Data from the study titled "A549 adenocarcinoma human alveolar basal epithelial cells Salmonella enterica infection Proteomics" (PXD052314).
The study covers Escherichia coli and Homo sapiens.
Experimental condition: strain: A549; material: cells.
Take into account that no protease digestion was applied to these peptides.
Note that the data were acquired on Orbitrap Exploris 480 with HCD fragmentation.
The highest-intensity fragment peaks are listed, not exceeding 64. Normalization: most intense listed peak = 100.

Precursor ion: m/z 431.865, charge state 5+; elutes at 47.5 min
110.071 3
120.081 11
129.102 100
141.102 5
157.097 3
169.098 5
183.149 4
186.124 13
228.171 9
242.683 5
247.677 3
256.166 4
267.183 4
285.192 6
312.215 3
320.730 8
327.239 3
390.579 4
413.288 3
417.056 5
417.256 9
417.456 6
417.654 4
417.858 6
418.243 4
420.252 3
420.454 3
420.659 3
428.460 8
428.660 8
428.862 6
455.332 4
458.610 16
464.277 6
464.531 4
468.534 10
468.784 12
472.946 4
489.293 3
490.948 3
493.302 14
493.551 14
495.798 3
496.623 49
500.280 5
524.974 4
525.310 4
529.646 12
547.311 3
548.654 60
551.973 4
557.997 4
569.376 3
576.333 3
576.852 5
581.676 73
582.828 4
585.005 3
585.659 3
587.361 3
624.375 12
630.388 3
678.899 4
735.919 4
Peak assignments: y4+ at 418.243, y6+ +LV at 630.388, y11+++ at 390.579, y13+++ +GF at 458.610, y14+++ +N at 496.623, y15+++ +V at 529.646, y16+++ +G at 548.654, y17+++ +V at 581.676, y18+++ +K at 624.375, b2+ +GK at 186.124, b3+ +V at 285.192, b4+ +K at 413.288, b6+ +VG at 569.376, y5-NH3+ at 500.280, y11-NH3++ at 576.852, y13-NH3++ at 678.899, y14-NH3++ at 735.919, b2-NH3+ at 169.098, b3-H2O+ at 267.183, b5-H2O++ at 247.677, prec-NH3^5 at 428.460, internal VG-CO at 129.102, internal VG at 157.097, internal KV at 228.171, internal VGV at 256.166, internal VKV at 327.239, internal KVKV at 455.332, imm F at 120.081, prec-NH3^5 M+1 at 428.660, prec-NH3^5 M+2 at 428.862
Putative peptide: GKVKVGVNGFGRIGRLVTRAA
P(correct): 0.99
Runners-up: -
Calculated monoisotopic mass: 2154.2862 Da | Matched intensity: 72% | Backbone bonds with an ion: 10 of 20 | From protein: Glyceraldehyde-3-phosphate dehydrogenase (GAPDH, P04406) | Location: 2-22